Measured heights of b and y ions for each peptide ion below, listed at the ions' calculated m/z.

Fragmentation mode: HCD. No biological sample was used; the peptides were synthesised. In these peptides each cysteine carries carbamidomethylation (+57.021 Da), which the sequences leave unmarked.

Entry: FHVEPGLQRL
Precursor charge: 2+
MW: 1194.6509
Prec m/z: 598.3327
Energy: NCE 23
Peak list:
[285.135,839] b2
[288.203,12] y2
[384.203,402] b3
[416.262,19] y3
[513.246,420] b4
[524.799,373] y9++
[532.785,66] b9++
[586.367,18] y5
[683.420,807] y6
[812.462,532] y7
[908.462,18] b8
[911.531,999] y8
//

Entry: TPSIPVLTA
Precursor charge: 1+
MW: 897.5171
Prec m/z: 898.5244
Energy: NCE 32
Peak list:
[191.103,88] y2
[199.108,394] b2
[286.140,479] b3
[304.187,282] y3
[399.224,360] b4
[403.255,21] y4
[496.277,59] b5
[500.308,999] y5
[595.345,185] b6
[613.392,49] y6
[708.429,59] b7
[797.477,18] y8
[809.477,17] b8
//

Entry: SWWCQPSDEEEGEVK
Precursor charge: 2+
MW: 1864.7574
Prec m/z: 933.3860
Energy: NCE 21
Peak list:
[147.113,42] y1
[246.181,58] y2
[274.119,197] b2
[432.245,44] y4
[460.198,177] b3
[561.288,28] y5
[620.229,135] b4
[690.330,34] y6
[703.791,73] y12++
[748.287,225] b5
[796.830,681] y13++
[819.373,55] y7
[889.870,56] y14++
[1021.432,36] y9
[1118.485,999] y10
[1246.543,194] y11
[1305.484,24] b10
[1406.574,297] y12
[1592.653,70] y13
//

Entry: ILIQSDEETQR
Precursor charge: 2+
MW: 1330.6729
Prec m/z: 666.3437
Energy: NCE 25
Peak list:
[175.119,42] y1
[227.175,999] b2
[303.178,30] y2
[331.659,1] y5++
[340.259,162] b3
[389.172,1] y6++
[404.225,70] y3
[432.688,2] y7++
[468.318,68] b4
[496.718,134] y8++
[533.268,60] y4
[553.260,471] y9++
[555.350,19] b5
[609.802,65] y10++
[662.310,72] y5
[670.377,11] b6
[777.337,112] y6
[799.420,4] b7
[864.369,502] y7
[928.462,5] b8
[992.428,397] y8
[1029.510,2] b9
[1105.512,282] y9
[1157.568,3] b10
[1218.596,29] y10
//

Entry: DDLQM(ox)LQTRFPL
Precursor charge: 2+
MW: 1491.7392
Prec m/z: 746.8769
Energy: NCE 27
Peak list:
[132.102,5] y1
[229.155,999] y2
[231.061,72] b2
[344.145,117] b3
[376.223,195] y3
[472.204,111] b4
[511.279,10] y8++
[532.324,203] y4
[559.269,249] b9++
[575.308,101] y9++
[619.239,167] b5
[631.850,49] y10++
[632.803,58] b10++
[633.372,318] y5
[681.330,50] b11++
[689.363,74] y11++
[732.323,90] b6
[761.430,285] y6
[860.382,41] b7
[874.515,229] y7
[961.430,27] b8
[1021.550,219] y8
[1117.531,127] b9
[1149.609,58] y9
[1264.599,272] b10
//

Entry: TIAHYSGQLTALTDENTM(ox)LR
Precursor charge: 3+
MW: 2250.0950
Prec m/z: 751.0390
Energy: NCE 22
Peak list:
[175.119,88] y1
[215.139,26] b2
[286.176,19] b3
[288.203,80] y2
[429.709,26] b8++
[435.238,58] y3
[486.251,107] b9++
[498.227,150] y8++
[536.286,136] y4
[536.775,320] b10++
[554.769,234] y9++
[572.293,403] b11++
[590.287,60] y10++
[628.835,349] b12++
[640.811,52] y11++
[650.329,211] y5
[679.359,398] b13++
[730.352,77] b7
[736.873,66] b14++
[779.372,285] y6
[801.394,61] b15++
[858.410,180] b8
[858.415,180] b16++
[894.399,653] y7
[908.939,30] b17++
[971.495,172] b9
[982.457,59] b18++
[995.446,999] y8
[1072.542,114] b10
[1108.530,364] y9
[1143.579,364] b11
[1179.567,125] y10
[1256.663,118] b12
[1280.615,83] y11
//

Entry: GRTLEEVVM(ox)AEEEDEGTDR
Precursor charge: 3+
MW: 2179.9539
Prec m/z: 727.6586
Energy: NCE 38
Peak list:
[158.092,83] b3++
[175.119,543] y1
[391.194,34] y3
[393.211,89] b7++
[448.215,390] y4
[557.304,134] b5
[577.258,439] y5
[686.347,999] b6
[692.285,292] y6
[785.415,837] b7
[821.327,307] y7
[884.484,431] b8
[950.370,438] y8
[1031.519,43] b9
[1079.412,259] y9
[1150.449,242] y10
//

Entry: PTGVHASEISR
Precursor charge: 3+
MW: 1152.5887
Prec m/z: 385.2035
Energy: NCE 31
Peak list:
[175.119,315] y1
[199.108,132] b2
[246.632,525] b5++
[256.129,114] b3
[262.151,106] y2
[282.150,73] b6++
[355.198,204] b4
[375.235,227] y3
[400.206,999] y7++
[449.741,136] y8++
[478.251,193] y9++
[492.257,170] b5
[504.278,195] y4
[528.775,572] y10++
[591.310,863] y5
[662.347,943] y6
[799.406,257] y7
//

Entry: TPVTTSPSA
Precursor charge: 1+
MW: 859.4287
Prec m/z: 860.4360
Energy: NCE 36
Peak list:
[177.087,121] y2
[199.108,556] b2
[274.140,987] y3
[298.176,999] b3
[361.172,236] y4
[399.224,433] b4
[500.271,52] b5
[563.267,11] y6
[587.304,22] b6
[759.388,10] y8
//

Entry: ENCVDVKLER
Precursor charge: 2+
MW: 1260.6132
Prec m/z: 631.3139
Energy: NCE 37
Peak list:
[175.119,405] y1
[244.093,139] b2
[304.162,150] y2
[322.708,47] y5++
[380.222,57] y6++
[404.123,136] b3
[417.246,285] y3
[429.756,26] y7++
[509.771,118] y8++
[545.341,413] y4
[566.793,32] y9++
[644.409,589] y5
[759.436,999] y6
[858.504,421] y7
[1018.535,282] y8
//

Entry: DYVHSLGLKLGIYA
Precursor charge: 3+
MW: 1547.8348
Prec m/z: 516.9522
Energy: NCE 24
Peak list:
[253.118,595] y2
[279.098,133] b2
[358.174,24] b6++
[378.166,24] b3
[386.685,28] b7++
[389.247,23] y7++
[507.274,21] b9++
[515.225,62] b4
[536.308,31] y5
[563.816,58] b10++
[586.345,28] y11++
[592.327,160] b11++
[602.257,52] b5
[635.880,416] y12++
[648.869,999] b12++
[664.403,96] y6
[715.341,116] b6
[717.411,65] y13++
[730.401,775] b13++
[772.362,153] b7
[834.508,85] y8
[885.446,817] b8
//